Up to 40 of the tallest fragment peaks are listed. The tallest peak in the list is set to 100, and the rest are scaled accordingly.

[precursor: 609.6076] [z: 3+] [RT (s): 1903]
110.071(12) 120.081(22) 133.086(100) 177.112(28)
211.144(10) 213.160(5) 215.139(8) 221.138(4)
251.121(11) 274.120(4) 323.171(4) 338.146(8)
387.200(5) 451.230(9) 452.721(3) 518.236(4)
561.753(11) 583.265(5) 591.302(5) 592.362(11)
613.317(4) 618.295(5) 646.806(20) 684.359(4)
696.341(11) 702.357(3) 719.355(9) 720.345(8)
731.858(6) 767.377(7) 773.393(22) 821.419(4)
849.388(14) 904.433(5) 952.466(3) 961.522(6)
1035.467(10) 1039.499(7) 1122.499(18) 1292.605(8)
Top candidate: MFEWGHSQQITC(cam)FR [probable]
Modifications: carbamidomethylation on C12
Theoretical neutral mass: 1825.8028 Da
Share of listed intensity explained: 16%
Backbone bonds with an ion: 4 of 13
Fragment matches:
- 583.27: y4
- 696.34: y5
- 952.47: y7
- 1039.50: y8
- 251.12: a2
- 110.07: immonium H
- 120.08: immonium F

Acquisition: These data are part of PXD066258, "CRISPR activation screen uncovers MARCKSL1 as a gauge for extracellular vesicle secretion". The sample was taken from Homo sapiens. TurboID streptavidin pull-down gel bands; reduction, alkylation, in-gel trypsin digestion. Cleaved with trypsin. Precursor fragmentation: HCD.